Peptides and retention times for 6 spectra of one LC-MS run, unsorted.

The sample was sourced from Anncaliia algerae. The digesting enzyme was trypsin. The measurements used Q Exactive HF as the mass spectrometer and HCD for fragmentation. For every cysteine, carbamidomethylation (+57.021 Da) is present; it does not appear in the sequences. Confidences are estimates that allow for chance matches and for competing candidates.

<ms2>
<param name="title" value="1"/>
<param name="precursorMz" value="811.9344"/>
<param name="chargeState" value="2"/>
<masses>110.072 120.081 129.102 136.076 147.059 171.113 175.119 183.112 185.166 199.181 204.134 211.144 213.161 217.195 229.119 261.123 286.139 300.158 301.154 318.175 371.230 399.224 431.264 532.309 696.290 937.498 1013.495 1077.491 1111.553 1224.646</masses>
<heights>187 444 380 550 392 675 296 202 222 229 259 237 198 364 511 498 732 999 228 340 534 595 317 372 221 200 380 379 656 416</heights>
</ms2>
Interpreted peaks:
y1-18: 129.102
Y immonium: 136.076
b2: 171.113
int VI-28: 185.166
y2: 204.134
int VI: 213.161
int EV: 229.119
int GEV: 286.139
b3: 300.158
y3-17: 301.154
y3: 318.175
a4: 371.230
b4: 399.224
y4: 431.264
y5: 532.309
y8: 937.498
y10: 1111.553
y11: 1224.646
Candidate: IGEVISSYELTLNGK [0.99]
Elution time: 32.8 minutes

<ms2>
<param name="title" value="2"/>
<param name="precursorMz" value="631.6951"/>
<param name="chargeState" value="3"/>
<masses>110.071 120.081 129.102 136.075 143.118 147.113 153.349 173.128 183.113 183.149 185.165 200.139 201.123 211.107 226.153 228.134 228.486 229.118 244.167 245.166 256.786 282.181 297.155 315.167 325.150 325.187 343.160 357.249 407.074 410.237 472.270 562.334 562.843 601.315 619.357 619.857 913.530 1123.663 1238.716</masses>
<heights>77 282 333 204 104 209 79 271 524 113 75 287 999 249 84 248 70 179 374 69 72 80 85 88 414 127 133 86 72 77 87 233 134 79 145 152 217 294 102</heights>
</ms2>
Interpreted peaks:
y1-18: 129.102
y1: 147.113
int NL-28: 200.139
a2: 201.123
b2-18: 211.107
y2-18: 226.153
int NL: 228.134
b2: 229.118
y2: 244.167
int PIA: 282.181
a3: 315.167
b3-18: 325.150
int INP: 325.187
b3: 343.160
y3: 357.249
y4: 472.270
y10(2+): 562.334
y5: 601.315
y11(2+): 619.357
y11(2+) iso1: 619.857
y8: 913.530
y10: 1123.663
Candidate: EVNLSINPIALKEDLPK [0.99]
Elution time: 33.3 minutes

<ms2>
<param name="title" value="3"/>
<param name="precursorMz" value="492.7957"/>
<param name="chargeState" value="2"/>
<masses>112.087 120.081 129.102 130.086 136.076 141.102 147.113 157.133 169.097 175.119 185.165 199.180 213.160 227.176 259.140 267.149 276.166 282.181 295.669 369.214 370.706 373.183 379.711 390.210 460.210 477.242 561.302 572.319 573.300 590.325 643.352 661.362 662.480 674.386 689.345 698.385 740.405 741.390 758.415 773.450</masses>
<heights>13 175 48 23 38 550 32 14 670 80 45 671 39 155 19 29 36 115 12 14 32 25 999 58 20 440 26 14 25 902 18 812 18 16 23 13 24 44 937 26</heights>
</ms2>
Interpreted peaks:
R-17 immonium: 112.087
int PA-28: 141.102
int PA: 169.097
y1: 175.119
a2: 199.180
b2: 227.176
y2-17: 259.140
y2: 276.166
int LPA: 282.181
y5(2+): 295.669
int PALS: 369.214
y7-18(2+): 370.706
y3-17: 373.183
y7(2+): 379.711
y3: 390.210
y4-17: 460.210
y4: 477.242
y5-18: 572.319
y5-17: 573.300
y5: 590.325
y6-18: 643.352
y6: 661.362
y7-18: 740.405
y7-17: 741.390
y7: 758.415
Candidate: LLPALSNTR [0.99]
Elution time: 20.5 minutes

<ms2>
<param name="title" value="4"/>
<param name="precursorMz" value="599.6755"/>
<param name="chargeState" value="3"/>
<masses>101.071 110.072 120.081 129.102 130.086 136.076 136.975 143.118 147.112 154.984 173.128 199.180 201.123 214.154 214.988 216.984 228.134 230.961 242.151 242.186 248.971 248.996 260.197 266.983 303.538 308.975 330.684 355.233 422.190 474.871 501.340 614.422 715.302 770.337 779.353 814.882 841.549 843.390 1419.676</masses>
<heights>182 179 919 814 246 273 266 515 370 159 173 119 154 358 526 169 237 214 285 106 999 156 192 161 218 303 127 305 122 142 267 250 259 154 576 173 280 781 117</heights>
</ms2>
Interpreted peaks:
Q immonium: 101.071
y1-18: 129.102
y1-17: 130.086
y1: 147.112
b2: 242.186
y2: 260.197
int LIQ: 355.233
y4: 501.340
y5: 614.422
y7: 841.549
b7: 843.390
Candidate: KLENENDLNLIQIIK [0.99]
Elution time: 32.0 minutes

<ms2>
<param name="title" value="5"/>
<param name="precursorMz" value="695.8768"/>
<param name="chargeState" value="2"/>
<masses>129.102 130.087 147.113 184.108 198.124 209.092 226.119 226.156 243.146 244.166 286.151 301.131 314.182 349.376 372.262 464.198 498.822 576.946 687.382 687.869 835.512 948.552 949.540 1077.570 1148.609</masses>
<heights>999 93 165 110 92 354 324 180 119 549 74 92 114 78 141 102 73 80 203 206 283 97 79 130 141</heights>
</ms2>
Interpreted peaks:
y1-18: 129.102
y1-17: 130.087
y1: 147.113
b2-17: 226.119
y2-18: 226.156
b2: 243.146
y2: 244.166
b3: 314.182
y3: 372.262
y8: 1077.570
y9: 1148.609
Candidate: NKAEYWNIKPK [0.99]
Elution time: 14.5 minutes

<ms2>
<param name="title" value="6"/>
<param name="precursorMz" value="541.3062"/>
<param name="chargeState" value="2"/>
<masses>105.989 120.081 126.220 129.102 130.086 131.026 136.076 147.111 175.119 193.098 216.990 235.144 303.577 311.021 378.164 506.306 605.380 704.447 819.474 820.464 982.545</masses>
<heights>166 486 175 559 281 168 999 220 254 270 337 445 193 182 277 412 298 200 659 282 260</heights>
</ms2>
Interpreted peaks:
F immonium: 120.081
Y immonium: 136.076
y1: 175.119
a2: 235.144
b3: 378.164
y4: 506.306
y5: 605.380
y6: 704.447
y7: 819.474
y8: 982.545
Candidate: VYDVVALFR [0.99]
Elution time: 36.2 minutes